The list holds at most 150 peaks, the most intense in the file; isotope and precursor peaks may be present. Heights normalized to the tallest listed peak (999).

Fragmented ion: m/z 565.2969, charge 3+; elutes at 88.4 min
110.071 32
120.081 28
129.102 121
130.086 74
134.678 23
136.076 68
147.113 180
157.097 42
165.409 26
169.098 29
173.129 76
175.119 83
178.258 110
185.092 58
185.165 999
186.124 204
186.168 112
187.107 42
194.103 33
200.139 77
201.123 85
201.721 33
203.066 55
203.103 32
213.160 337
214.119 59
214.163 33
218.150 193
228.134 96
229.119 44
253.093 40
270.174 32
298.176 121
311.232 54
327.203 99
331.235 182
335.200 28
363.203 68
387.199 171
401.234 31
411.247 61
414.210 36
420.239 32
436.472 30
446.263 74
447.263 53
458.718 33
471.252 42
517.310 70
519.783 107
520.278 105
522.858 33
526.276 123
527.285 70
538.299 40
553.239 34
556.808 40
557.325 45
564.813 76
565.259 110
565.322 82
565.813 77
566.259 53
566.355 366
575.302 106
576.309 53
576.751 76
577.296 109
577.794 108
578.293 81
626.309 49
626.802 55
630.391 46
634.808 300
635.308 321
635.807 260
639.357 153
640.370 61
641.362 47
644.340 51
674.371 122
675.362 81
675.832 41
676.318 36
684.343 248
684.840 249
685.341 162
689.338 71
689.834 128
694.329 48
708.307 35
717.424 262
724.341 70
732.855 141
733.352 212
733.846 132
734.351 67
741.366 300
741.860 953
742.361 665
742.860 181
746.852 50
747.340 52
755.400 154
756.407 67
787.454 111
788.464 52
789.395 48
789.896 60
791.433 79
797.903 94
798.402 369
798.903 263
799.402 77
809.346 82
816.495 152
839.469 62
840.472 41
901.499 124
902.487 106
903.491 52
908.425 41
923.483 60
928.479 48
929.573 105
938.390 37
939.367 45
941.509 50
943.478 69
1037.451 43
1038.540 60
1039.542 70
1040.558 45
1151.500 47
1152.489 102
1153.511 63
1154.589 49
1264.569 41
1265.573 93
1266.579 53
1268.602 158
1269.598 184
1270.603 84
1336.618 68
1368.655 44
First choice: VLNVDDHNLVEDLAK
Confidence in the match: 99%
Formula: C73H120N20O26 | Error: +0.4 ppm | Intensity explained: 41% | Backbone bonds with an ion: 14 of 14 | Neutral mass: 1692.869 Da
Interpreted peaks: 185.165: a2 | 213.160: b2 | 635.308: y11^2 13C | 741.366: y13^2 | 634.808: y11^2 | 635.807: y11^2 13C2 | 684.840: y12^2 13C | 684.343: y12^2 | 733.352: y13-NH3^2 13C | 218.150: y2 | 1269.598: y11 13C | 331.235: y3 | 147.113: y1 | 685.341: y12^2 13C2 | 1268.602: y11 | 732.855: y13-NH3^2 | 901.499: y8 | 674.371: y6 | 129.102: y1-H2O | 186.168: a2 13C | 787.454: y7 | 577.296: y10^2 | 577.794: y10^2 13C | 519.783: y9^2 | 575.302: y5 | 327.203: b3 | 797.903: y14^2 | 201.123: y2-NH3 | 1270.603: y11 13C2 | 578.293: y10^2 13C2 | 200.139: y2-H2O | 446.263: y4 | 130.086: y1-NH3 | 789.896: y14-NH3^2 13C | 576.309: y5 13C | 788.464: y7 13C | 789.395: y14-NH3^2 | 675.832: y12-NH3^2 | 214.163: b2 13C | 110.071: H immonium

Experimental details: The sample: organism: Saccharomyces cerevisiae. The peptides result from digestion with trypsin. Precursor fragmentation: HCD.